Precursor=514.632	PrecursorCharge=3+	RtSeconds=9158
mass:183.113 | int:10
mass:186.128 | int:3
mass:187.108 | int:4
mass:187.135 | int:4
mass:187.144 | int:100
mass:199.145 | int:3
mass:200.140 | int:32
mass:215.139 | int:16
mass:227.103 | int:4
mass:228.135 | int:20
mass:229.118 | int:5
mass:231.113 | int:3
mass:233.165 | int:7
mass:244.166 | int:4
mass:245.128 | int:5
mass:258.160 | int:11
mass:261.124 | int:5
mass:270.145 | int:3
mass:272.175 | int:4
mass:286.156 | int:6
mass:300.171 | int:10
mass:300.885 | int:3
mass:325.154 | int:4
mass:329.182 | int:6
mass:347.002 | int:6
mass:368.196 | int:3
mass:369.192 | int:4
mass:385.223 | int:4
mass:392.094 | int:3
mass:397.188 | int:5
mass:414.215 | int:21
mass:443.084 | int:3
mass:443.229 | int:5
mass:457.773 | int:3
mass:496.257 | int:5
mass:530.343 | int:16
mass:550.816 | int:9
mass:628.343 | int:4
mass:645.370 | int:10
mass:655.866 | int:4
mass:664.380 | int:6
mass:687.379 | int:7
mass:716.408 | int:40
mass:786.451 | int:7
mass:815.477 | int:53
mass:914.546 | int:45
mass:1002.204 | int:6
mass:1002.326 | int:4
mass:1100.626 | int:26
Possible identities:
  TLNLWVVADNLRK	firm, 99%
Elemental formula: C70H116N20O19; Calculated mass: 1540.8726 Da; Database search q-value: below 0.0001; Protein: Aspartate-semialdehyde dehydrogenase (asd, Q8KB62); Position in protein: 309-321; Measured neutral mass: 1540.874 Da; Stretches of unproven order: T1-L2, N10-K13
Annotated peaks:
187.144	a2
199.145	internal-VV
200.140	y3-NH3 2+
215.139	b2
228.135	internal-LN
258.160	internal-WV-CO
272.175	internal-LW-CO
286.156	internal-WV
300.171	internal-LW
329.182	b3
385.223	internal-WVV
414.215	internal-NLW
457.773	y8 2+
530.343	y4
550.816	y9 2+
628.343	b5
645.370	y5
655.866	y11-NH3 2+
664.380	y11 2+
716.408	y6
815.477	y7
914.546	y8
1100.626	y9

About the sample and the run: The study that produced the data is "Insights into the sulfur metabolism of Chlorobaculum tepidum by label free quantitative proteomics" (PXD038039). organism=Chlorobaculum tepidum TLS. The sample: material: whole cell lysate; time: 40 hours post incubation. Protein digestion was performed with trypsin. The method of fragmentation was HCD.